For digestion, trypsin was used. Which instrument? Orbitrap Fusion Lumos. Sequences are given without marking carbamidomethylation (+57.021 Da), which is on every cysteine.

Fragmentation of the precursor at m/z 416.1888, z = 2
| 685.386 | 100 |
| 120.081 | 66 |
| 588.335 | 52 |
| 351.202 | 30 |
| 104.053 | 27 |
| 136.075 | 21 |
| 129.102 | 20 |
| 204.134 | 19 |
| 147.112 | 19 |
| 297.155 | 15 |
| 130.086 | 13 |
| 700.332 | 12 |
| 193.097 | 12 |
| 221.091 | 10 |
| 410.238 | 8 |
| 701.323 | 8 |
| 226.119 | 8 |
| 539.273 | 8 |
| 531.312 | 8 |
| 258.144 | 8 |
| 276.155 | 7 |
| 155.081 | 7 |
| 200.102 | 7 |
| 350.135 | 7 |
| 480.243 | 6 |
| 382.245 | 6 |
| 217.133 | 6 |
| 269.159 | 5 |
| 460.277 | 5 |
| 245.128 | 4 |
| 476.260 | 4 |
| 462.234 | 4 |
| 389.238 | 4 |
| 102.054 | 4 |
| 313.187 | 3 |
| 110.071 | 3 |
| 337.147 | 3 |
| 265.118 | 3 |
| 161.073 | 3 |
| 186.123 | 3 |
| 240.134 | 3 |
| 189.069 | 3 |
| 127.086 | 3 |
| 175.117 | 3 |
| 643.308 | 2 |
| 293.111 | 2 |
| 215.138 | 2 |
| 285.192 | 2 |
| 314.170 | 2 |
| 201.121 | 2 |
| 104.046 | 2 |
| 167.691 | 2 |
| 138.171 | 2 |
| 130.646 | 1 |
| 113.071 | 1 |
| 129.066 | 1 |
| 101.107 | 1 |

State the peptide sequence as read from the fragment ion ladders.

With a charge of 2+, the precursor at m/z 416.1888 amounts to 830.363 Da as a neutral molecule.

In the y series, reading runs from the C-terminus and begins at water plus a proton (19.018):
y1 147.112: +128.094 = K
y2 204.134: +57.022 = G
y3 351.202: +147.068 = F
y4 480.243: +129.041 = E
y5 643.308: +163.065 = Y
y6 700.332: +57.024 = G
Last y ion to whole peptide (MH+): 131.04 = M

Calculated mass 830.363 Da; matched peptide MGYEFGK.

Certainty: near certain
Explained peaks: y(1) at 147.11 | y(2) at 204.13 | y(3) at 351.20 | y(4) at 480.24 | y(5) at 643.31 | y(6) at 700.33 | b(2) at 189.07 | y(1)-H2O at 129.10 | y(1)-NH3 at 130.09 | y(2)-H2O at 186.12 | y(4)-H2O at 462.23 | a(2) at 161.07 | internal GYE at 350.14 | immonium K at 101.11 | immonium E at 102.05 | immonium M at 104.05 | immonium F at 120.08 | immonium Y at 136.08